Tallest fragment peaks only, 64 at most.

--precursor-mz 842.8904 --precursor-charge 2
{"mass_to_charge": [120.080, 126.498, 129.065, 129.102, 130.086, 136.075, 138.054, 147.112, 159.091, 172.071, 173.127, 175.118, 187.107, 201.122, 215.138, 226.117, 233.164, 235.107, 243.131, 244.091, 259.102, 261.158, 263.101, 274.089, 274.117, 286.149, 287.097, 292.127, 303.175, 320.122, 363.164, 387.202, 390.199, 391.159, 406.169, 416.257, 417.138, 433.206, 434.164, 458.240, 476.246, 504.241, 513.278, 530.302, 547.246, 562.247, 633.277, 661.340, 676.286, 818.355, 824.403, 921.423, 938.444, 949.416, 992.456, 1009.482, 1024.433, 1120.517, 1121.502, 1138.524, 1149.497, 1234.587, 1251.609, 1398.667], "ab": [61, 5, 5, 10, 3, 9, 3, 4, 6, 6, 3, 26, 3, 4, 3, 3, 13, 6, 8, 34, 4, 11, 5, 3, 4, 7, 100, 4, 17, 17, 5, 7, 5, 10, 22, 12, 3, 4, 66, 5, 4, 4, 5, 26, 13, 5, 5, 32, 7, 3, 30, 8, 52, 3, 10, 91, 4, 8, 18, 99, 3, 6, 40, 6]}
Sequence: (+43.01)-AGDFLEANYMNLQR
ID confidence: good
Other possibilities: none in contention
Theoretical neutral mass: 1683.7675 Da; Matched intensity: 85%; Bond coverage: 12 of 13; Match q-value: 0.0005; From protein: Complement C3 (C3, P01024); Residues: 1172-1185; Precursor neutral mass: 1683.766 Da
Peaks accounted for: {"120.080": "immonium F", "136.075": "immonium Y", "172.071": "b2", "175.118": "y1", "215.138": "int(LE-CO)", "233.164": "int(FL-CO)", "235.107": "int(DF-CO)", "243.131": "int(LE)", "259.102": "a3", "261.158": "int(FL)", "263.101": "int(DF)", "286.149": "y2-NH3", "287.097": "b3", "303.175": "y2", "320.122": "int(GDF)", "390.199": "int(FLE)", "406.169": "a4", "416.257": "y3", "433.206": "int(GDFL)", "434.164": "b4", "513.278": "y4-NH3", "530.302": "y4", "547.246": "b5", "661.340": "y5", "676.286": "b6", "824.403": "y6", "921.423": "y7-NH3", "938.444": "y7", "992.456": "y8-NH3", "1009.482": "y8", "1024.433": "b9", "1120.517": "y9-H2O", "1121.502": "y9-NH3", "1138.524": "y9", "1234.587": "y10-NH3", "1251.609": "y10", "1398.667": "y11"}

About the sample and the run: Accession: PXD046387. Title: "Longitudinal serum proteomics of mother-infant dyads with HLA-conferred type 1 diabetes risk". The biological source of the sample is Homo sapiens. The sample: material: serum; clinical group: HLA-conferred type 1 diabetes risk; time: time of delivery. The enzyme used for digestion was trypsin. The mass spectrometer used was Q Exactive HF, with HCD as the fragmentation method.